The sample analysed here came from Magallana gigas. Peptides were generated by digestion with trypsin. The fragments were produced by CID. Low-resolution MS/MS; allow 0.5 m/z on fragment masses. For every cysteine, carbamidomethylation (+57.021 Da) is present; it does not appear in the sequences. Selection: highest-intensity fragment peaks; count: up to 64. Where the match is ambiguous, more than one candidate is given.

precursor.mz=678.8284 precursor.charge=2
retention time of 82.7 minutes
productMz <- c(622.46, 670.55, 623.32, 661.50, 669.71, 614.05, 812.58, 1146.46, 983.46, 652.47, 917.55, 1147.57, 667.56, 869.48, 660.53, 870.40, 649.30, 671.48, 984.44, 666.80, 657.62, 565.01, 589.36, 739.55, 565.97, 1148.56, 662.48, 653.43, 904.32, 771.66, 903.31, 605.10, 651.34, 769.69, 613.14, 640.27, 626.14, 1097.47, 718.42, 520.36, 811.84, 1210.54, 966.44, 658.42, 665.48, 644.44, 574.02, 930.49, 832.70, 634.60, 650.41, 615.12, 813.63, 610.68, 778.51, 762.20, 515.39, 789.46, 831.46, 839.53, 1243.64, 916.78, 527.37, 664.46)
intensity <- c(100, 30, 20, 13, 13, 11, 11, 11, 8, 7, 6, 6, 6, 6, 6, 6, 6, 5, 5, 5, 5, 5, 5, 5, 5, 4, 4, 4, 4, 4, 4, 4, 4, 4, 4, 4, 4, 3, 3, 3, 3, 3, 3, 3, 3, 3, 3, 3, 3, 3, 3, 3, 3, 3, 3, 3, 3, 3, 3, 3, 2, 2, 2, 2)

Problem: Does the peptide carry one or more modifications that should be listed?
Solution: No reportable modification.

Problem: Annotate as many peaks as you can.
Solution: y4 = 520.36 | y10^2 = 622.46 | y5 = 649.30 | y5 isotope = 650.41 | precursor-H2O^2 = 669.71 | y6 = 812.58 | y6 isotope = 813.63 | y7 = 869.48 | y8 = 983.46 | y8 isotope = 984.44 | b9 = 1097.47 | y9 = 1146.46 | y9 isotope = 1147.57 | b10 = 1210.54 | y10 = 1243.64

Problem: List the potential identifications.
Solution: IPYNGYEEMIK [near certain, 99%]